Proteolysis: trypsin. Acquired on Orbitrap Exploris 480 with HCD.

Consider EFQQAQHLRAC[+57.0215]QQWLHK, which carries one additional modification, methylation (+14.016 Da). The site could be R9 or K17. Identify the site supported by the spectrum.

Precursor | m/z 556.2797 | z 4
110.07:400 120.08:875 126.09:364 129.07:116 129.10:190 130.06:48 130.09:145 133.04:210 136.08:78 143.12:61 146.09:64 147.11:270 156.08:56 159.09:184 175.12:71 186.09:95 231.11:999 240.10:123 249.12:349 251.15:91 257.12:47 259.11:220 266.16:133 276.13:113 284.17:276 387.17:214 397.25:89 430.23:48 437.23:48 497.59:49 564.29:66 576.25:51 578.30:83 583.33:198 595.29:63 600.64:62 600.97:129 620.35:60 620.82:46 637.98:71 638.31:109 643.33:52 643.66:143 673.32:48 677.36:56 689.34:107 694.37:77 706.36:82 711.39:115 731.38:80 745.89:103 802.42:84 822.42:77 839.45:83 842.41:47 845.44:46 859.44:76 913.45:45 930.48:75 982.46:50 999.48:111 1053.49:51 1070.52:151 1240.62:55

The evidence from y1 at 147.11, y2 at 284.17 and y4 at 583.33 fits R9 and not K17. Modification site R9, peptide EFQQAQHLR[+14.0157]AC[+57.0215]QQWLHK.

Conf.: 0.90
Fragment matches: immonium F = 120.08, immonium H = 110.07, a2 = 249.12, y2 = 284.17, y1 = 147.11, b2-H2O = 259.11, b3-H2O = 387.17, immonium C(cam) = 133.04, y4 = 583.33, y1-H2O = 129.10, immonium W = 159.09, y8 = 1070.52, y1-NH3 = 130.09, y2-H2O = 266.16, y5 = 711.39, FQ internal = 276.13, y7 = 999.48, y11++ = 745.89, HL internal = 251.15, y3 = 397.25, y6 = 839.45, y5-NH3 = 694.37, y6-NH3 = 822.42, y10++ = 677.36, y9 = 1240.62, y8-NH3 = 1053.49, b8 = 982.46, y11+++ = 497.59, WLH internal = 437.23, QQ internal = 257.12, y9++ = 620.82, y13++ = 845.44